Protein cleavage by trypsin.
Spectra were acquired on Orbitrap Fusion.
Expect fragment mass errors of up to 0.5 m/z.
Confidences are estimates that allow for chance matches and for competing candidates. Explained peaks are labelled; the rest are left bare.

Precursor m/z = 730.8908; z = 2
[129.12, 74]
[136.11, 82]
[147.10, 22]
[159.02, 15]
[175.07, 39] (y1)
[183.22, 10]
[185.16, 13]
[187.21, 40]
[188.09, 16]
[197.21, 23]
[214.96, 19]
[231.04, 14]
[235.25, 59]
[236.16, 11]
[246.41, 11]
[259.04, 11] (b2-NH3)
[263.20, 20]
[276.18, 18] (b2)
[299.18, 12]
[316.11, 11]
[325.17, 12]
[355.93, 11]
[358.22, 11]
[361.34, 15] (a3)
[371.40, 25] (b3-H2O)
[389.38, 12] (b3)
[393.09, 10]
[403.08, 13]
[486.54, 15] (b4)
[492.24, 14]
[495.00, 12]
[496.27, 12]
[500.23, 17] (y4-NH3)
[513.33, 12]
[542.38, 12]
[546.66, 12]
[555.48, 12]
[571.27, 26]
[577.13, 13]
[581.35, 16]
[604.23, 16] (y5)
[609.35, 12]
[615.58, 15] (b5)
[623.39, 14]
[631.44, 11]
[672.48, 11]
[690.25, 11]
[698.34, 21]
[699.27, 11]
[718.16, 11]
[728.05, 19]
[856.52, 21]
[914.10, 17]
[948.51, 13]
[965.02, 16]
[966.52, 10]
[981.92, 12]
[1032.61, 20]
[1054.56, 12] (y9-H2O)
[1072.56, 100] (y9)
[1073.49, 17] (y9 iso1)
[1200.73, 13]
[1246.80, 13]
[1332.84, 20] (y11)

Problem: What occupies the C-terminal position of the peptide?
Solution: Arginine, written R.

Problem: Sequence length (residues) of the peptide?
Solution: Residues: 12.

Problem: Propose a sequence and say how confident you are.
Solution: KFIPEEISVQDR
How sure: very high, 99%

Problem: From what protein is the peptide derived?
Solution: Cytochrome bc1 complex Rieske iron-sulfur subunit (qcrA, I7GD61), residues 153 to 164; the same sequence is also encoded elsewhere (other genes: 1).

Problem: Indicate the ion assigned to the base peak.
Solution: Peak m/z 1072.56 -> y9: the last 9 residues (PEEISVQDR), charge 1+.

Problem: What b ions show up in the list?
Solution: b2, b3, b4 and b5.

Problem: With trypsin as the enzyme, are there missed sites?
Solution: No cut occurred after K1, so the count is 1.